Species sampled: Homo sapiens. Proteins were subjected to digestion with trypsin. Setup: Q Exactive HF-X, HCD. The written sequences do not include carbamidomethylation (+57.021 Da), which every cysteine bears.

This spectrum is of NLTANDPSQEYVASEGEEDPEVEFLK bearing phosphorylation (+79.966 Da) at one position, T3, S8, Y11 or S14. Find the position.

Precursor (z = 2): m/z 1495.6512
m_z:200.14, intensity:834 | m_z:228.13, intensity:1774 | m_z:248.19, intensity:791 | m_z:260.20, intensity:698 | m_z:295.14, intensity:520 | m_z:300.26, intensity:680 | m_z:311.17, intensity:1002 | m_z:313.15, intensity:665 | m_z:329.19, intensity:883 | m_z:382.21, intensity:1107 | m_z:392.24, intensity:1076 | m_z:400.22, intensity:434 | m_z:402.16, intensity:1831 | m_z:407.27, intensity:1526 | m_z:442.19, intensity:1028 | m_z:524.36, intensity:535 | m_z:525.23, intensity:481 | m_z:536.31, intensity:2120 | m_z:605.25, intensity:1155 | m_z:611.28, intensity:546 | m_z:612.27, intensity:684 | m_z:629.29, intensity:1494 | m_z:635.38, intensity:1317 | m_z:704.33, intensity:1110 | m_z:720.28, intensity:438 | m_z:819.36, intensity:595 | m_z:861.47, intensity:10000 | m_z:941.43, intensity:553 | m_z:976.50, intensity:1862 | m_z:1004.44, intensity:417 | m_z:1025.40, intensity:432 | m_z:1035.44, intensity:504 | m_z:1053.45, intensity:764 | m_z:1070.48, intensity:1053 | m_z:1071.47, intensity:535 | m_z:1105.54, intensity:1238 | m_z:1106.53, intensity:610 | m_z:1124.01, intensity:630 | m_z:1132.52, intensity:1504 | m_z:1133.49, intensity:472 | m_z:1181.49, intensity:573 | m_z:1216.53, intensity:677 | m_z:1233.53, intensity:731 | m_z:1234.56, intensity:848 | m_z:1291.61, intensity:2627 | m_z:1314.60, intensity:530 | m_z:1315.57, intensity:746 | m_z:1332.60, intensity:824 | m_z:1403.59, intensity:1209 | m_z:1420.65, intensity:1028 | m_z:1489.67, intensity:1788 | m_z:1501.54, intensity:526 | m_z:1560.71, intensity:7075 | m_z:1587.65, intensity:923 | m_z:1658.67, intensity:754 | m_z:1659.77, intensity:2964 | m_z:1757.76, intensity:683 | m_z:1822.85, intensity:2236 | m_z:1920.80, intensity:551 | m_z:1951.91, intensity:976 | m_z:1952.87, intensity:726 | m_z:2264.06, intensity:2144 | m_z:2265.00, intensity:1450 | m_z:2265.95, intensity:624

Compatible with b12 at 1332.60, y13 at 1587.65 and y14 at 1658.67: S14. Not compatible: Y11. b10 at 1070.48, b12 at 1332.60 and y13 at 1587.65 can be matched with the modification on S14, but not with it on S8. The evidence from b6 at 629.29, b10 at 1070.48 and y13 at 1587.65 fits S14 and not T3. S14 carries the modification: NLTANDPSQEYVAS[Phospho]EGEEDPEVEFLK.

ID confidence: 99%
Fragment assignments: 200.14 a2, 228.13 b2, 260.20 y2, 295.14 internal PSQ-H2O, 311.17 b3-H2O, 313.15 internal PSQ, 329.19 b3, 382.21 b4-H2O, 400.22 b4, 402.16 internal TAND, 407.27 y3, 442.19 internal PSQE, 536.31 y4, 605.25 internal PSQEY, 611.28 b6-H2O, 612.27 b6-NH3, 629.29 b6, 635.38 y5, 704.33 internal PSQEYV, 861.47 y7, 941.43 b9, 976.50 y8, 1053.45 b10-NH3, 1070.48 b10, 1105.54 y9, 1132.52 y20-H3PO4(2+), 1216.53 b11-NH3, 1233.53 b11, 1291.61 y11, 1314.60 b12-H2O, 1315.57 b12-NH3, 1332.60 b12, 1420.65 y12, 1489.67 y13-H3PO4, 1560.71 y14-H3PO4, 1587.65 y13, 1658.67 y14, 1659.77 y15-H3PO4, 1757.76 y15, 1822.85 y16-H3PO4, 1920.80 y16, 1951.91 y17-H3PO4, 2264.06 y20-H3PO4